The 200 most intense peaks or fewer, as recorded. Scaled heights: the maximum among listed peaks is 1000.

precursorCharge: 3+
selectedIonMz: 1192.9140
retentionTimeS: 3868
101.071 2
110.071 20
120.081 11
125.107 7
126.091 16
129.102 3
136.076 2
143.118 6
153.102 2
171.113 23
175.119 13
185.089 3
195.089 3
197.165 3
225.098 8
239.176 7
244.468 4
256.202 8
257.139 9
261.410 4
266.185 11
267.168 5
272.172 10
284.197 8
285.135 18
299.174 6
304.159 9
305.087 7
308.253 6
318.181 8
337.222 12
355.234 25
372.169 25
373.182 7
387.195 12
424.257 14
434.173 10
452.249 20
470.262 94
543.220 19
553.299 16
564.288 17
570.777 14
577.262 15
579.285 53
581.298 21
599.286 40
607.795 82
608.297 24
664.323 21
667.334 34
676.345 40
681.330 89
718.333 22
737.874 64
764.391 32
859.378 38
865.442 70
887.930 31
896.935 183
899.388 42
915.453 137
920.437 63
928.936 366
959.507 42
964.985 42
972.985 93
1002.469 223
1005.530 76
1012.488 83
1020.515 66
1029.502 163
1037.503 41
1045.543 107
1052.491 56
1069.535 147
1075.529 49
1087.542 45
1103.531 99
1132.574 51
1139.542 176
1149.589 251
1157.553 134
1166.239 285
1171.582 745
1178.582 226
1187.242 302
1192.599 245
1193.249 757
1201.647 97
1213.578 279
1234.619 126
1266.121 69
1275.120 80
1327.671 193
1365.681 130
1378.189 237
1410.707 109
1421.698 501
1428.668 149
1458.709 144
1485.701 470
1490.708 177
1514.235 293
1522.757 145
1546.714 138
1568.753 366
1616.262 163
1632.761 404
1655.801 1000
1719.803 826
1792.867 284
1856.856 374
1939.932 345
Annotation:
y17-CH4SO: 1655.801
y17: 1719.803
precursor-CH4SO³⁺: 1171.582
y15-CH4SO: 1421.698
y15: 1485.701
y16: 1632.761
y18: 1856.856
y18²⁺: 928.936
y19-CH4SO: 1939.932
precursor-NH3³⁺: 1187.242
y18-CH4SO: 1792.867
y11: 1213.578
y11-CH4SO: 1149.589
y19²⁺: 1002.469
y18-CH4SO²⁺: 896.935
b10-H2O: 1139.542
b9: 1029.502
y14: 1428.668
y9: 1069.535
b10: 1157.553
b20²⁺: 1103.531
b4: 470.262
b17²⁺: 972.985
b12²⁺: 681.330
b9-NH3: 1012.488
b11²⁺: 607.795
y9-CH4SO: 1005.530
y7: 865.442
y24-NH3²⁺: 1266.121
b13²⁺: 737.874
b10²⁺: 579.285
b8-NH3: 899.388
b18-H2O²⁺: 1037.503
b11-NH3²⁺: 599.286
y6: 764.391
b3: 355.234
int(FHS): 372.169
b11²⁺+i: 608.297
b1: 171.113
b5-NH3: 581.298
b4-H2O: 452.249
imm(H): 110.071
int(FH): 285.135
y4: 564.288
b10-NH3²⁺: 570.777
y1: 175.119
b3-H2O: 337.222
y3-CH4SO: 387.195
b2-H2O: 266.185
imm(F): 120.081
y3-NH3: 434.173
y2: 304.159
int(FH-CO): 257.139
a2: 256.202
b2: 284.197
int(HS): 225.098
int(GFL): 318.181
a1: 143.118
b2-NH3: 267.168
imm(Q): 101.071
Leading candidate: [Acetyl]-KLADQC[Carbamidomethyl]TGLQGFLVFHSFGGGTGSGFTSLLM[Oxidation]ER
Conf.: 0.90
Alternative assignments: -
Monoisotopic mass: 3575.7177 Da
Bonds covered: 23 of 32

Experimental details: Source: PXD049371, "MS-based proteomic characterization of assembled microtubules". The sample material stems from Bos taurus. Conditions of this sample: material: purified brain tubulin; treatment: none (purified tubulin). Digestion enzyme: trypsin. MS/MS acquired on Q Exactive HF.